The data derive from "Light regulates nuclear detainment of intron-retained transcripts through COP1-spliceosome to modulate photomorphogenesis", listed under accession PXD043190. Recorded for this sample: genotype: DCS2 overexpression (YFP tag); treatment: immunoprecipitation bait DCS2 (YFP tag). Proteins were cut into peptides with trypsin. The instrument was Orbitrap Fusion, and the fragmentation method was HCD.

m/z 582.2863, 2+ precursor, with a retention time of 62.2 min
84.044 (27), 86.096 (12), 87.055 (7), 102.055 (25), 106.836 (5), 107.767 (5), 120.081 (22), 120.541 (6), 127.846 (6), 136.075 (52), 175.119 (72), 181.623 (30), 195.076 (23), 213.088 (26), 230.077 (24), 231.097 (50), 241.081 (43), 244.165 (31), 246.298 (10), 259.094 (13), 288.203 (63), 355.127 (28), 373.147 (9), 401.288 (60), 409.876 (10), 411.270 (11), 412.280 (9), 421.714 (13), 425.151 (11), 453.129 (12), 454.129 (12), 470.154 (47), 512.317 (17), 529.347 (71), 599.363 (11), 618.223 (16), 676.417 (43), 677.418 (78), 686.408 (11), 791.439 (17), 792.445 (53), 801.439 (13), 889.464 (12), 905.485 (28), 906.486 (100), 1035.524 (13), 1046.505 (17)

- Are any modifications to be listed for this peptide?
  No.

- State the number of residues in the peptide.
  Peptide length = 9 residues.

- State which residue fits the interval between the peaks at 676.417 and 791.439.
  A residue mass of 115.027, that of aspartate (D), matches the observed gap of 115.022.

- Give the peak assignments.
  175.119 y1
529.347 y4
288.203 y2
401.288 y3
231.097 a2
470.154 b4-H2O
241.081 b2-H2O
676.417 y5
355.127 b3-H2O
905.485 y7
84.044 imm E-H2O
102.055 a1
230.077 int. ND
120.081 imm F
512.317 y4-NH3
791.439 y6
259.094 b2
86.096 imm L/I
87.055 imm N

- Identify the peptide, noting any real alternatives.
  1. EENDFQILR | near certain

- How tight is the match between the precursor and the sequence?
  The calculated m/z comes out at 582.2882, for an error of -3.3 ppm.

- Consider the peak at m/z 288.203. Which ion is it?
  The peak at m/z 288.203 comes from y2, that is, the last 2 residues (LR), charge 1+.

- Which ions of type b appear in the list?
  b2.